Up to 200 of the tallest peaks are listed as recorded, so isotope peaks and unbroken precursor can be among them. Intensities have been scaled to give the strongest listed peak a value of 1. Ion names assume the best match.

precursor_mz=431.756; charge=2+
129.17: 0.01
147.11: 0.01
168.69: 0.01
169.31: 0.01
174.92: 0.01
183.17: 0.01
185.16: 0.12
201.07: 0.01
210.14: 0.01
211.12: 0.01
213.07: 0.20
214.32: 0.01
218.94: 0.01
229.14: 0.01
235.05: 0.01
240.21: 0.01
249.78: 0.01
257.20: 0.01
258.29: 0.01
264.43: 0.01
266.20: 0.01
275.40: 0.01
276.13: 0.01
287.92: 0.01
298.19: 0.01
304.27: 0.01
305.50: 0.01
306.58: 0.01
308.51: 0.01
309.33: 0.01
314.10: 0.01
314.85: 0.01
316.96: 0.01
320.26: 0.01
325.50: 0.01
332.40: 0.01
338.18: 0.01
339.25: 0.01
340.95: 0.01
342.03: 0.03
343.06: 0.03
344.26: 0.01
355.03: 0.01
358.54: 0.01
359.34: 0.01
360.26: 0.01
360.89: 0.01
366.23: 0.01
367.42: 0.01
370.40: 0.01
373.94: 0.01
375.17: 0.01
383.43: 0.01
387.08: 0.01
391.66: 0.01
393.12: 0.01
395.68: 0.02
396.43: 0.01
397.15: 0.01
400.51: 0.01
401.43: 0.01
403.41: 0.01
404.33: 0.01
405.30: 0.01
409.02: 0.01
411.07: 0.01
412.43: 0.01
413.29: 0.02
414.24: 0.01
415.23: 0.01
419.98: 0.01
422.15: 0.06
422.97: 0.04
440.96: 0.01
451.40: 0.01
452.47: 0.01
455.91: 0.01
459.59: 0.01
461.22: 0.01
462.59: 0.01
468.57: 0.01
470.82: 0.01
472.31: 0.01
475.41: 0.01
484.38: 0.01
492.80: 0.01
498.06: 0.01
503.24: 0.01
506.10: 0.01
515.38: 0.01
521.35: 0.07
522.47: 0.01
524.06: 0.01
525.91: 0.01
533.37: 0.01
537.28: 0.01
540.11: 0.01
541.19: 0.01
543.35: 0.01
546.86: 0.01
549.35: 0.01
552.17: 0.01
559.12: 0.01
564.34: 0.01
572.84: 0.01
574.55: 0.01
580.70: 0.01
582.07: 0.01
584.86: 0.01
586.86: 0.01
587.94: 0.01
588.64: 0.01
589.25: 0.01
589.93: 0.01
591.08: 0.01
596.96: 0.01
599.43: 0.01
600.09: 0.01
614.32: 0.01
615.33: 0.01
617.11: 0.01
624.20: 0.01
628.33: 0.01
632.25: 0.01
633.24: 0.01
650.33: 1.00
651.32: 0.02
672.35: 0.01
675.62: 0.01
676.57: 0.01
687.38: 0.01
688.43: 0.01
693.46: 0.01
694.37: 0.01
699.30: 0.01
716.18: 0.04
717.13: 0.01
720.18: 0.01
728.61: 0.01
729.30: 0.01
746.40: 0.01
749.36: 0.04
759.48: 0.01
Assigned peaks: 422.15 y_3, 521.35 y_4, 650.33 y_5, 749.36 y_6, 213.07 b_2, 342.03 b_3, 716.18 b_6, 185.16 a_2, 413.29 a_4, 522.47 y_4 iso1, 651.32 y_5 iso1, 717.13 b_6 iso1
Peptide: LVEVFQK
Estimated confidence: confident
Modified residues: none | Neutral mass: 861.497 Da

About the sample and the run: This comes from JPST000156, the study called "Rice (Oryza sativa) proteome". Species: Oryza sativa. Digested with trypsin. What were the spectra measured on? LTQ Orbitrap. Low-resolution MS/MS; allow 0.5 m/z on fragment masses.